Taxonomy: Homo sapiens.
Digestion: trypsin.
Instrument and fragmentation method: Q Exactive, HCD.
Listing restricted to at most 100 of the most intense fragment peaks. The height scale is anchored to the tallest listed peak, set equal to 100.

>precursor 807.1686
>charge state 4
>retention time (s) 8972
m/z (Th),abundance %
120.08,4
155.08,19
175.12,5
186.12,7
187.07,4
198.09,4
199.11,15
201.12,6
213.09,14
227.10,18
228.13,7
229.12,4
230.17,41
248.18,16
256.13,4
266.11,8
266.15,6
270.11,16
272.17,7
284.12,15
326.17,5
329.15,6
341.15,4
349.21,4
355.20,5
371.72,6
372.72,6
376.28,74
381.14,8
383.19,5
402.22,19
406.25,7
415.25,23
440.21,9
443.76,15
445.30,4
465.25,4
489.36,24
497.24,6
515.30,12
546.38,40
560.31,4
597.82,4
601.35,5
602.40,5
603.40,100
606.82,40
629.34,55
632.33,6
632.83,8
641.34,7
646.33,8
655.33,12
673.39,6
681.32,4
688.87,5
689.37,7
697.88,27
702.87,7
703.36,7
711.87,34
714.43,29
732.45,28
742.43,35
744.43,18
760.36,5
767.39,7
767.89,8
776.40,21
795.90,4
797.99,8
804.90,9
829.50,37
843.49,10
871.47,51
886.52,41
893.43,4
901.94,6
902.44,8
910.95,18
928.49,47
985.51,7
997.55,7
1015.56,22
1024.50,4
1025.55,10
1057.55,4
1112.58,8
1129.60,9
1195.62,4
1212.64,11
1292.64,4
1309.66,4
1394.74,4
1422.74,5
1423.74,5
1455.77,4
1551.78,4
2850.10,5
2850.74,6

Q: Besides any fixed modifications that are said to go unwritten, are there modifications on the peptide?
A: Yes. To report: a TMT 6/10/11-plex tag on the N-terminus, oxidation on M10 and a TMT 6/10/11-plex tag on K27.

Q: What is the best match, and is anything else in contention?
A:
#1 [TMT6plex]-GDINIEGPSM[Oxidation]NIEGPDLNVEGPEGGLK[TMT6plex], 0.90

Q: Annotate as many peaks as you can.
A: 155.08 int. GP, 187.07 int. EG, 199.11 int. PE-CO, 201.12 int. DI-CO, 213.09 int. PD, 227.10 int. PE, 228.13 int. IN, 229.12 int. DI, 230.17 cleaved tag, 266.11 int. EGP-H2O, 270.11 int. GPD, 284.12 int. EGP, 326.17 int. PDL, 341.15 int. GPEG, 376.28 y1, 383.19 int. GPDL, 402.22 b2, 406.25 y6-H2O++, 415.25 y6++, 440.21 int. PDLN, 443.76 y7++, 489.36 y2, 515.30 b3, 546.38 y3, 601.35 a4, 603.40 y4, 629.34 b4, 714.43 y5-H2O, 732.45 y5, 742.43 b5, 829.50 y6, 871.47 b6, 886.52 y7, 928.49 b7, 997.55 y8-H2O, 1015.56 y8, 1025.55 b8, 1112.58 b9, 1195.62 b10-CH4SO, 1309.66 b11-CH4SO, 1422.74 b12-CH4SO, 1423.74 b12-CH4SO isotope, 1551.78 b13-CH4SO

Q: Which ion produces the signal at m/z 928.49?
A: m/z 928.49 represents b7, namely the first 7 residues (GDINIEG), charge 1+.

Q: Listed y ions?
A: y1, y2, y3, y4, y5, y6, y7 and y8.

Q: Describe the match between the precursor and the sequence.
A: Theoretical m/z 807.1642; mass error +5.5 ppm.